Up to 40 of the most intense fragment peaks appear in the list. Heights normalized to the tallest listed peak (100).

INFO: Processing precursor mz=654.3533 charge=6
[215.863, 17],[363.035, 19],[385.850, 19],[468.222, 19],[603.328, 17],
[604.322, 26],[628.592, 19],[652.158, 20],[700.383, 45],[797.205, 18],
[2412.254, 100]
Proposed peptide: GLLVDRPSETKTEEQGAPRPLHPPPPPPVQPPPHPR, low
Measured neutral mass: 3920.076 Da
Annotated peaks:
| m/z | ion |
|---|---|
| 2412.254 | b22 |
| 700.383 | y6 |
| 603.328 | y5 |

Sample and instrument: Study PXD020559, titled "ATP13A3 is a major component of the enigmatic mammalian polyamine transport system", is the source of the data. Sample species: Cricetulus griseus. Conditions of this sample: strain: CHO cells; material: cells; extract: membrane fraction. Proteins were subjected to digestion with trypsin. Run on Q Exactive HF. Fragments with a clear isotope pattern were recalculated as singly charged ions.